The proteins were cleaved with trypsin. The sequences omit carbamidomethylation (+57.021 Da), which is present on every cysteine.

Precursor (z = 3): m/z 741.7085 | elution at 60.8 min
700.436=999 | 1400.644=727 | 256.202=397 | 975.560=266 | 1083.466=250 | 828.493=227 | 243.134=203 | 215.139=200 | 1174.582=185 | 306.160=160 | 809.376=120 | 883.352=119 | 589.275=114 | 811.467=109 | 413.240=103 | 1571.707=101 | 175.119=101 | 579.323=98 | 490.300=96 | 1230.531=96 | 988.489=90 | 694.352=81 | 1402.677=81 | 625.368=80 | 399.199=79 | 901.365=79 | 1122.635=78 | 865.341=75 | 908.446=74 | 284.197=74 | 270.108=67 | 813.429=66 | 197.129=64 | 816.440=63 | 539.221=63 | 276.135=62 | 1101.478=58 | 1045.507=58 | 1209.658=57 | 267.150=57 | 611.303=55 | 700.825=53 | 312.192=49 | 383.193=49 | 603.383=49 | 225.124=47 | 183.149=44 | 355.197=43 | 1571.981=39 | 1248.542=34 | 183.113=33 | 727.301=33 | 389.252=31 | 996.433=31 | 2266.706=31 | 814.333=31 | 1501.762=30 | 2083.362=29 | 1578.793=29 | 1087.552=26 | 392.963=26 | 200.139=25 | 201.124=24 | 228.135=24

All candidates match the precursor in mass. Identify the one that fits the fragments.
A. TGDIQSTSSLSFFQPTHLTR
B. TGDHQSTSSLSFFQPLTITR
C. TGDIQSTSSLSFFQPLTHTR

B fits best. In terms of matched b and y ions, the counts are 2 for A, 15 for B and 1 for C.

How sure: confident, 99%
Matched peaks: 175.12 y1, 183.11 SL-H2O internal, 197.13 LT-H2O internal, 201.12 SL internal, 215.14 LT internal, 276.14 FQ internal, 312.19 PLT internal, 389.25 y3, 490.30 y4, 539.22 b5, 603.38 y5, 700.44 y6, 727.30 b7, 811.47 y7-NH3, 814.33 b8, 828.49 y7, 883.35 b9-H2O, 901.37 b9, 975.56 y8, 996.43 b10-H2O, 1083.47 b11-H2O, 1101.48 b11, 1122.64 y9, 1209.66 y10, 1230.53 b12-H2O, 1248.54 b12
Further peaks fit a co-eluting peptide: ELVPGDIVEVSVGDKVPADMR/3 at m/z 742.39, with 243.13 b2, 306.16 y2, 589.28 y5, 611.30 b6, 816.44 y7, 988.49 y9, 1087.55 y10, 1174.58 y11, 1501.76 y14